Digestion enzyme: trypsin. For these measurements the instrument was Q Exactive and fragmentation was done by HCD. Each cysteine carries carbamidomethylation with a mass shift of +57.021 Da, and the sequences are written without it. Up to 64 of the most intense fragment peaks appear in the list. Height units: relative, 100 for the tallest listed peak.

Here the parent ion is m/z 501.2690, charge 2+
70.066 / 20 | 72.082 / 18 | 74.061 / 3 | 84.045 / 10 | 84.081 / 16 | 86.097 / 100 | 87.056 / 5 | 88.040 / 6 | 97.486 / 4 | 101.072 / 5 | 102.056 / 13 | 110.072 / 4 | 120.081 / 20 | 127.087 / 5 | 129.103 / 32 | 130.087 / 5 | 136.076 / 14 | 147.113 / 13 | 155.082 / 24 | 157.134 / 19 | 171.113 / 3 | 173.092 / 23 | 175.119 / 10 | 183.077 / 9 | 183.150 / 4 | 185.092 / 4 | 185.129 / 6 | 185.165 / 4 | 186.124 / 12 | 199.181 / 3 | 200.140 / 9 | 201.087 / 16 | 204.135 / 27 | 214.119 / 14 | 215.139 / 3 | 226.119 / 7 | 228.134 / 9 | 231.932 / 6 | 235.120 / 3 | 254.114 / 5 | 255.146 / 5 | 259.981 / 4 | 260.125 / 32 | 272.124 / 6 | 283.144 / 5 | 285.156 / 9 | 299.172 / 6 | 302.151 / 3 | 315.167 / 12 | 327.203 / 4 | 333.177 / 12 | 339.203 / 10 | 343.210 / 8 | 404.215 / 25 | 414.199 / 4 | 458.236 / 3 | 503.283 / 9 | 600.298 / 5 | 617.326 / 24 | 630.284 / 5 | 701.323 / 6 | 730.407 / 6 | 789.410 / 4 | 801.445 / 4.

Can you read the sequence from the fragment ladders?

Precursor: m/z 501.2690; charge: 2+; neutral mass: 1000.523 Da.

y series read C-terminus first; origin at water plus a proton (19.018):
y1 147.113: +128.095 = K
y2 204.135: +57.022 = G
y3 333.177: +129.042 = E
y4 404.215: +71.038 = A
y5 503.283: +99.068 = V
y6 617.326: +114.043 = N
y7 730.407: +113.081 = L/I
y8 801.445: +71.038 = A
Final y -> MH+: 200.09 = a mass that would fit A + E

From the N-terminus, the b series, with one proton (1.007) as its origin:
b2 201.087: +200.080 = a mass that would fit A + E
b3 272.124: +71.037 = A

That gives <gap 200.080>ALNVAEGK; these steps do not settle the rest. Mass does not tell L from I, so L stands for either.

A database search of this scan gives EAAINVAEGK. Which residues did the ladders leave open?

200.080 = EA (calculated 200.080)
Peptide mass: 1000.519 Da (calculated).

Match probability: 0.99
Explained peaks:
m/z 72.082: immonium V
m/z 84.045: immonium E-H2O
m/z 84.081: immonium K-NH3
m/z 86.097: immonium L/I
m/z 87.056: immonium N
m/z 102.056: a1
m/z 129.103: y1-H2O
m/z 130.087: y1-NH3
m/z 147.113: y1
m/z 157.134: AI-CO internal
m/z 171.113: VA internal
m/z 173.092: a2
m/z 183.077: b2-H2O
m/z 185.129: AI internal
m/z 186.124: y2-H2O
m/z 200.140: IN-CO internal
m/z 201.087: b2
m/z 204.135: y2
m/z 214.119: NV internal
m/z 228.134: IN internal
m/z 254.114: b3-H2O
m/z 272.124: b3
m/z 285.156: NVA internal
m/z 299.172: AIN internal
m/z 315.167: y3-H2O
m/z 327.203: INV internal
m/z 333.177: y3
m/z 404.215: y4
m/z 414.199: NVAE internal
m/z 503.283: y5
m/z 600.298: y6-NH3
m/z 617.326: y6
m/z 730.407: y7
m/z 801.445: y8